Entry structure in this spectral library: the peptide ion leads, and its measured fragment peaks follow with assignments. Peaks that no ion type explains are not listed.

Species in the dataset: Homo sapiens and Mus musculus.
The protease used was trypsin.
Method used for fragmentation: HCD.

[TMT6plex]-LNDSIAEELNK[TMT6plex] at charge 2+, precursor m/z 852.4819
(230.170 1000) (tag ion)
(315.260 116) (a1)
(343.255 173) (b1)
(376.276 337) (y1)
(457.298 73) (b2)
(490.319 180) (y2)
(572.325 487) (b3)
(603.404 170) (y3)
(659.356 229) (b4)
(732.445 128) (y4)
(744.444 76) (a5)
(772.441 167) (b5)
(843.478 226) (b6)
(843.968 155) (precursor-NH3(2+))
(861.486 97) (y5)
(932.525 165) (y6)
(944.521 35) (a7)
(972.523 173) (b7)
(1045.614 78) (y7)
(1073.568 33) (a8)
(1101.563 213) (b8)
(1132.643 199) (y8)
(1214.653 83) (b9)
(1328.694 76) (b10)
(1361.713 113) (y10)
Conf.: secure

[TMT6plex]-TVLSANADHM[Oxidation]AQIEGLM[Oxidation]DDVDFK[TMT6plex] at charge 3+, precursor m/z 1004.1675
(110.071 546) (H immonium)
(230.169 1000) (tag ion)
(331.217 170) (b1)
(376.274 433) (y1)
(430.285 275) (b2)
(523.342 830) (y2)
(543.367 261) (b3)
(561.294 98) (b9-NH3(2+))
(569.804 620) (b9(2+))
(630.403 99) (b4)
(638.366 268) (y3)
(643.321 223) (b10(2+))
(643.821 256) (b10(2+)+i)
(678.844 135) (b11(2+))
(701.436 158) (b5)
(737.437 250) (y4)
(815.480 181) (b6)
(852.462 211) (y5)
(886.519 127) (b7)
(967.497 98) (y6)
(984.520 105) (b8-NH3)
(1001.542 815) (b8)
(1050.523 221) (y7-CH4SO)
(1163.603 117) (y8-CH4SO)
(1220.631 258) (y9-CH4SO)
Conf.: secure

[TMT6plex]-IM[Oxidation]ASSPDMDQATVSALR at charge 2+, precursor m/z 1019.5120
(175.119 236) (y1)
(230.170 1000) (tag ion)
(271.176 57) (y2-NH3)
(315.259 661) (a1)
(343.254 338) (b1)
(359.238 48) (y3)
(426.292 143) (b2-CH4SO)
(429.250 37) (y4-NH3)
(446.274 62) (y4)
(459.154 93) (int PDMD)
(490.288 58) (b2)
(497.330 112) (b3-CH4SO)
(545.346 36) (y5)
(584.361 151) (b4-CH4SO)
(648.360 36) (b4)
(671.393 120) (b5-CH4SO)
(735.391 66) (b5)
(828.464 54) (y8-NH3)
(845.484 344) (y8)
(883.470 93) (b7-CH4SO)
(987.511 63) (precursor-CH4SO(2+))
(1014.518 43) (b8-CH4SO)
(1091.546 156) (y10)
(1092.556 166) (y10+i)
(1129.542 86) (b9-CH4SO)
(1130.535 105) (b9-CH4SO+i)
(1303.627 78) (y12)
(1390.649 54) (y13)
(1391.664 92) (y13+i)
(1477.700 45) (y14)
(1548.721 35) (y15)
(1631.760 50) (y16-CH4SO)
Conf.: secure